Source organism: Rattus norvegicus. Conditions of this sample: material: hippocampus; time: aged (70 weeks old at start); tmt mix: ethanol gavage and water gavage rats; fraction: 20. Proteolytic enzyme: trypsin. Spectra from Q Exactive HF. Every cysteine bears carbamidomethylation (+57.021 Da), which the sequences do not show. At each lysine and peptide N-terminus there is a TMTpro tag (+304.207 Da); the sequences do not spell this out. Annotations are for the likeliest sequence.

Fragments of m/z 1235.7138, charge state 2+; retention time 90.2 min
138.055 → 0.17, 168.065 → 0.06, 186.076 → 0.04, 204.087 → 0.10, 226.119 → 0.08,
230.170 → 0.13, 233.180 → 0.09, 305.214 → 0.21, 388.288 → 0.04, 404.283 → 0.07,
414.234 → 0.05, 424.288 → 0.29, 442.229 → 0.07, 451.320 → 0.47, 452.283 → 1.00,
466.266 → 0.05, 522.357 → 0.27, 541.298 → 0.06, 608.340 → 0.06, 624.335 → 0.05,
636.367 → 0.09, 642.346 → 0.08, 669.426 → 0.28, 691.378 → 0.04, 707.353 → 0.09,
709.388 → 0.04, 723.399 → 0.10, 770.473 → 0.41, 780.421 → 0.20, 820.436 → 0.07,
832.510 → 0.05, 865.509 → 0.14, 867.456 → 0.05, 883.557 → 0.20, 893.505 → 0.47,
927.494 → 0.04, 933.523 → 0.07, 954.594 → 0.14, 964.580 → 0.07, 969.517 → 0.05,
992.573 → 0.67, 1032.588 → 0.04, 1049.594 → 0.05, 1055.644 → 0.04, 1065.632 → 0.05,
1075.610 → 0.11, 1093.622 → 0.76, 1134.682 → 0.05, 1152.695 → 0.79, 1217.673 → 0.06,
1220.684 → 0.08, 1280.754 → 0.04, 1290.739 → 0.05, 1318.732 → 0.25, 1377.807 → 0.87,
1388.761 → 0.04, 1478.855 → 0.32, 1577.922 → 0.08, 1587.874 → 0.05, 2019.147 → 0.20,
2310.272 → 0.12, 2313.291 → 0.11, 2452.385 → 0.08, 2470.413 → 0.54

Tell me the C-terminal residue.
K, lysine.

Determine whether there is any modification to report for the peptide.
No, nothing to report.

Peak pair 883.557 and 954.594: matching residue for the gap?
The separation is 71.037, consistent with alanine (A) at residue mass 71.037.

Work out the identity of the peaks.
y1 +K 451.320; y2 +A 522.357; y3 +F 669.426; y4 +T 770.473; y5 +L 883.557; y6 +A 954.594; y7 +T 1055.644; y8 +P 1152.695; y9 +Q 1280.754; y10 +P 1377.807; y11 +T 1478.855; y12 +V 1577.922; y17 2019.147; b1 +F 452.283; b3 +PS 636.367; b4 +S 723.399; b5 +G 780.421; b6 +L 893.505; b7 +V 992.573; b8 +T 1093.622; b10 +PQ 1318.732; b13 +PTA 1587.874; y8-H2O 1134.682; y14-H2O++ 865.509; b8-H2O 1075.610; a1 424.288; a7 964.580; a8 1065.632; a10 1290.739; precursor 2470.413; internal PQ 226.119; internal PSSGL 442.229; internal PSSGLV 541.298; internal PQPTAL 608.340; tag ion 305.214

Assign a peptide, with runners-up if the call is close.
FPSSGLVTPQPTALTFAK (prob. 99%)

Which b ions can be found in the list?
b1, b3, b4, b5, b6, b7, b8, b10 and b13.